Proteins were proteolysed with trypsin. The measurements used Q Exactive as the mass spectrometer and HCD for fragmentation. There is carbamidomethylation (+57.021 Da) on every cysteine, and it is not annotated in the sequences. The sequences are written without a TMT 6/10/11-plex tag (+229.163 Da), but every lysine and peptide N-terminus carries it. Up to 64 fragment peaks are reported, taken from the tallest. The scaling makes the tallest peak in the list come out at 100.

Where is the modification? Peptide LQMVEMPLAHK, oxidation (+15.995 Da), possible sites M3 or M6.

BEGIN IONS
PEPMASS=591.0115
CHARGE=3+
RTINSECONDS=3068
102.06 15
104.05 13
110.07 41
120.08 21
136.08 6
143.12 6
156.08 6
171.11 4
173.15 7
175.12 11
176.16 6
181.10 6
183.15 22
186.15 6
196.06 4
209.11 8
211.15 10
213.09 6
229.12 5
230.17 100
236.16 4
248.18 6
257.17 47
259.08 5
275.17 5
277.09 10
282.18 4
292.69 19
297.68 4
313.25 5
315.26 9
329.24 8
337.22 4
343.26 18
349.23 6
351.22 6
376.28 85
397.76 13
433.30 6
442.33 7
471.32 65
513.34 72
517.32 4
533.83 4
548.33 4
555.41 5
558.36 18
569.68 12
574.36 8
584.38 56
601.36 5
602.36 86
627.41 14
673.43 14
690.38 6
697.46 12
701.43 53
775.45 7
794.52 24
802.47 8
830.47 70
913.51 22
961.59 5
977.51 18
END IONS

It is on M6, making the peptide LQMVEM(ox)PLAHK. Checked against b3 at 602.36, b4 at 701.43 and b5 at 830.47: M6 fits, no fit for M3.

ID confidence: very strong
Annotation:
mz,ion
376.28,y1
513.34,y2
257.17,y2^2
584.38,y3
292.69,y3^2
697.46,y4
349.23,y4^2
794.52,y5
397.76,y5^2
343.26,b1
471.32,b2
602.36,b3
701.43,b4
830.47,b5
977.51,b6
913.51,b6-64
315.26,a1
574.36,a3
673.43,a4
802.47,a5
569.68,precursor-64^3
183.15,int PL-28
209.11,int AH
211.15,int PL
229.12,int VE
259.08,int EM(ox)-18
277.09,int EM(ox)
282.18,int PLA
102.06,immonium E
104.05,immonium M
110.07,immonium H
230.17,whole tag